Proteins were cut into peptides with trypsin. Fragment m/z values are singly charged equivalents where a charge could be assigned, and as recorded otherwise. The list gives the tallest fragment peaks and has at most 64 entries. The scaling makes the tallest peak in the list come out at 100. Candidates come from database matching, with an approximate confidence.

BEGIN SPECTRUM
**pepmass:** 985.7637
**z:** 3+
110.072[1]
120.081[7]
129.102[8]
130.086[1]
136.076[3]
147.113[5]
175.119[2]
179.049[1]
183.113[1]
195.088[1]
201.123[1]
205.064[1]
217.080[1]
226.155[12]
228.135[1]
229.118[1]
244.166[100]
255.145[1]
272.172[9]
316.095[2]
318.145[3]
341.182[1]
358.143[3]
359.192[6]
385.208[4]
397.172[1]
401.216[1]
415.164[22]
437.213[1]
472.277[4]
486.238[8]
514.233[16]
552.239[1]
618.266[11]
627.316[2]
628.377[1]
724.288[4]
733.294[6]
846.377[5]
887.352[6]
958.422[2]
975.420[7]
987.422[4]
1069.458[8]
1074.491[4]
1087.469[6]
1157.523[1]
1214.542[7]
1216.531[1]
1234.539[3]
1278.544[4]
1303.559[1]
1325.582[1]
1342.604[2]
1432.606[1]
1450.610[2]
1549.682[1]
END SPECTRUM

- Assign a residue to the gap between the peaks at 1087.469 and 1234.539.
  The separation is 147.070, consistent with phenylalanine (F) at residue mass 147.068.

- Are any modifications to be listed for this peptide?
  Affirmative: oxidation on M17, deamidation on N21 and carbamidomethylation on C23.

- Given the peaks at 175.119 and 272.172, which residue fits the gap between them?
  The gap equals 97.053 and corresponds to proline (P), which has a residue mass of 97.053.

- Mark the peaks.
  175.119 (y1 +R) | 272.172 (y2 +P) | 401.216 (y3 +E) | 618.266 (y5 +GC(+57.02)) | 733.294 (y6 +N(+0.98)) | 846.377 (y7 +L) | 975.420 (y8 +E) | 1074.491 (y9 +V) | 1278.544 (y11 +GM(+15.99)) | 195.088 (b2 +HG) | 437.213 (b4 +LE) | 552.239 (b5 +D) | 724.288 (b7 +GD) | 887.352 (b8 +Y) | 1087.469 (b10 +VT) | 1234.539 (b11 +F) | 1450.610 (b13 +SE) | 1549.682 (b14 +V) | 255.145 (y2-NH3) | 358.143 (y6-H2O++) | 1157.523 (y10-CH4SO) | 1214.542 (y11-CH4SO) | 1342.604 (y12-CH4SO) | 1069.458 (b10-H2O) | 1216.531 (b11-H2O) | 1303.559 (b12-H2O) | 1432.606 (b13-H2O) | 110.072 (imm(H)) | 120.081 (imm(F)) | 136.076 (imm(Y))

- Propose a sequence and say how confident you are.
  HGLEDGDYVTFSEVQGM(+15.99)VELN(+0.98)GC(+57.02)EPR
Reliability: 0.99
Alternative assignments: none

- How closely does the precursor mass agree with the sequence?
  The calculated m/z equals 985.7639; accordingly, the error equals -0.2 ppm.

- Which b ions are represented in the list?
  b2, b4, b5, b7, b8, b10, b11, b13 and b14.

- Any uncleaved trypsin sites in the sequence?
  No.